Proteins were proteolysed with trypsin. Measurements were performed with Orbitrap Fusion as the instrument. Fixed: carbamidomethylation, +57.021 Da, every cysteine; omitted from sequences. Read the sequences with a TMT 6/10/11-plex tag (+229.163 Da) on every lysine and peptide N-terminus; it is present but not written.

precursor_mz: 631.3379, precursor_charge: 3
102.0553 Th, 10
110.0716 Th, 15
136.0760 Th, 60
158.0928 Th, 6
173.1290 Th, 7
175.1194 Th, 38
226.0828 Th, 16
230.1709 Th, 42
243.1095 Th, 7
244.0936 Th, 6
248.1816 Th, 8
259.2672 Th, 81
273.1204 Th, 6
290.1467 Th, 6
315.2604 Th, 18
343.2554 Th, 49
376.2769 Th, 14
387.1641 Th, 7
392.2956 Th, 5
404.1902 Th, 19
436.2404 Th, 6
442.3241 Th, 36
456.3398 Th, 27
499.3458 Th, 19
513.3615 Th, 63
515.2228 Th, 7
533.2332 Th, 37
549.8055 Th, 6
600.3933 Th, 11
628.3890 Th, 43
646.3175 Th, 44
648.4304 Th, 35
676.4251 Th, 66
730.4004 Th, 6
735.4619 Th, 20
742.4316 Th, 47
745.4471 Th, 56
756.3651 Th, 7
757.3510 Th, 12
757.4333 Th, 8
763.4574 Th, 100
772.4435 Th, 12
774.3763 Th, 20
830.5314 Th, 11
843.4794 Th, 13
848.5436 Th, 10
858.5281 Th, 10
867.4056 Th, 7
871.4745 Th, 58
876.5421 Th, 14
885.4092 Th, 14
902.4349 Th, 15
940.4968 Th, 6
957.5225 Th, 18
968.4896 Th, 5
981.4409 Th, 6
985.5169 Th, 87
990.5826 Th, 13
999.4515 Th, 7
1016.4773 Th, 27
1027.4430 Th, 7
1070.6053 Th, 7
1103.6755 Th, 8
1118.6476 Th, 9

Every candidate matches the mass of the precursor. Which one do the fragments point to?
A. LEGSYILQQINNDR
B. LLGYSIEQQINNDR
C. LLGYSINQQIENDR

Option C. Matched b and y ions: 4 for A, 10 for B and 16 for C.

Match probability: 99%
Labelled peaks:
102.0553,Imm-E
136.0760,Imm-Y
158.0928,y1-17
175.1194,y1
226.0828,int EN-18
230.1709,intact tag
243.1095,int NQ
244.0936,int EN
273.1204,y2-17
290.1467,y2
315.2604,a1
343.2554,b1
387.1641,y3-17
404.1902,y3
456.3398,b2
513.3615,b3
515.2228,y4-18
533.2332,y4
646.3175,y5
648.4304,a4
676.4251,b4
735.4619,a5
745.4471,b5-18
756.3651,y6-18
757.3510,y6-17
763.4574,b5
774.3763,y6
848.5436,a6
858.5281,b6-18
876.5421,b6
885.4092,y7-17
902.4349,y7
990.5826,b7
999.4515,y8-17
1016.4773,y8
1118.6476,b8